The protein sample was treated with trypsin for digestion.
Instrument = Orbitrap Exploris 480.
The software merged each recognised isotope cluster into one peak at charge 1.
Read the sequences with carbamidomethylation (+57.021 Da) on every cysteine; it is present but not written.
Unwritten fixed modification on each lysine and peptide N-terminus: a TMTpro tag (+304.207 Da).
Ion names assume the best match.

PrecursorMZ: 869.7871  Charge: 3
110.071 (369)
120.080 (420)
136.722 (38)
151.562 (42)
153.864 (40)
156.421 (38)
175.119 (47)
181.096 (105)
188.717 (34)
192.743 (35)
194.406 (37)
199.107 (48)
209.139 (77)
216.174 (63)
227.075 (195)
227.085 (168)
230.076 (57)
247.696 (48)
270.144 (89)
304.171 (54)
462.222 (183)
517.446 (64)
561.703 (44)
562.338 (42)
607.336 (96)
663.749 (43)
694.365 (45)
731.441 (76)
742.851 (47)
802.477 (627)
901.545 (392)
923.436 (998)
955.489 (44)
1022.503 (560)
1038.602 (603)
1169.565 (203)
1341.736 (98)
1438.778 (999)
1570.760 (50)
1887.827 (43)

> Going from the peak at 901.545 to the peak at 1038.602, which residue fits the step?
Between the peaks lies a gap of 137.057, matching histidine (H), for which the residue mass is 137.059.

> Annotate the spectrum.
y_1 +R 175.12; y_7 731.44; y_8 +A 802.48; y_9 +V 901.55; y_10 +H 1038.60; y_13 +TAM 1341.74; y_14 +P 1438.78; b_3 +SQS 607.34; b_4 +S 694.37; b_6 +ND 923.44; b_7 +V 1022.50; b_8 +F 1169.57; internal PT-H2O 181.10; internal PT 199.11; internal ND 230.08; internal PTA 270.14; imm. H 110.07; imm. F 120.08

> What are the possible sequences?
SQSSNDVFPTAMHVAAVTAITR - confident

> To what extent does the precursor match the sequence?
The computed m/z is 869.7889; the error is therefore -2.0 ppm.

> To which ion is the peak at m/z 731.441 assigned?
The peak at m/z 731.441 comes from y_7, that is, the last 7 residues (AVTAITR), charge 1+.

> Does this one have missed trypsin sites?
The peptide contains none.